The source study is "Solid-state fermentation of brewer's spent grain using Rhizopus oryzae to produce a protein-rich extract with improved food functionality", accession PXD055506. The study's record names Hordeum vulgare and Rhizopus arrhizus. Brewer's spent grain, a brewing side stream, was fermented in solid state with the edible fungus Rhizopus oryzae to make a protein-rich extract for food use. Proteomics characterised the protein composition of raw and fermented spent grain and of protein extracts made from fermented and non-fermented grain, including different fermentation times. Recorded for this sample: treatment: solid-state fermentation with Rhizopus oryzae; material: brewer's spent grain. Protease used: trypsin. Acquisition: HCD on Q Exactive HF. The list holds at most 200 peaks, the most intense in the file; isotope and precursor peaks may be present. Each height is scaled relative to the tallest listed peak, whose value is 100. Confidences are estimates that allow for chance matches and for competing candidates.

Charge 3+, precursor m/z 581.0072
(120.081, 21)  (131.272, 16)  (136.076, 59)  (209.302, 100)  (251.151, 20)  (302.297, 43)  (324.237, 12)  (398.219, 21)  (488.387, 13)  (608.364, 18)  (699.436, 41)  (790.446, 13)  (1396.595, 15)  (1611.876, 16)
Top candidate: IHFPLVTYAPIISAAK (fairly high, 90%)
Calculated mass: 1739.9974 Da
Precursor neutral mass: 1740.000 Da
Residues the ladder does not order: I1-H2, P4-L5, V6-A9, P10-K16
Peak assignments: 120.081: F immonium, 136.076: Y immonium, 251.151: b2, 398.219: b3, 608.364: b5, 699.436: y7, 790.446: b7-H2O